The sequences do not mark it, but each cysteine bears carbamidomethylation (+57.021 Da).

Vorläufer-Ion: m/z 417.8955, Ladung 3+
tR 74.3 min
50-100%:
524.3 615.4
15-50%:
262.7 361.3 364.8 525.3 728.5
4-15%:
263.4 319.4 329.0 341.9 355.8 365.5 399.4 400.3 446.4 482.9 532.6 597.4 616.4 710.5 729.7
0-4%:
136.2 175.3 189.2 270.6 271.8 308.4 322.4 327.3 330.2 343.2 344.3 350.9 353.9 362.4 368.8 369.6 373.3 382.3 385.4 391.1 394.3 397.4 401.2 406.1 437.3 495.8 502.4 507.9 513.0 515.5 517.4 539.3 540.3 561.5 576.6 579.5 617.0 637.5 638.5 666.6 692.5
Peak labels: 361.3 (y2 +WR), 524.3 (y3 +Y), 262.7 (y3²⁺), 637.5 (y4 +L), 319.4 (y4²⁺), 482.9 (y7²⁺ +VDL), 532.6 (y8²⁺ +V), 502.4 (b5), 615.4 (b6 +L), 308.4 (b6²⁺), 728.5 (b7 +L), 364.8 (b7²⁺), 446.4 (b8²⁺ +Y), 539.3 (b9²⁺ +W), 343.2 (y2-H2O), 597.4 (b6-H2O), 710.5 (b7-H2O), 355.8 (b7-H2O²⁺), 136.2 (Imm-Y), 362.4 (y2+i), 525.3 (y3+i), 616.4 (b6+i), 638.5 (y4+i)
Rank 1: TSVVDLLYWR
Posterior probability: 99%
Mods: none
Chemical formula: C59H90N14O16
Theoretical neutral mass: 1250.6659 Da
Error: -1.0 ppm
Backbone bonds with an ion: 7 of 9
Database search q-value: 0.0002
Observed mass: 1250.665 Da
Residues the ladder does not order: T1-S2, V4-D5

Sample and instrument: Origin (species): Mus musculus. Recorded for this sample: run type: fraction series; material: brain; extract: whole proteome, in-gel tryptic digest; fraction: 3. The protein sample was treated with trypsin for digestion. Fragmentation by CID; spectra measured on LTQ Orbitrap. Fragments were measured at unit resolution, so match them within 0.5 m/z.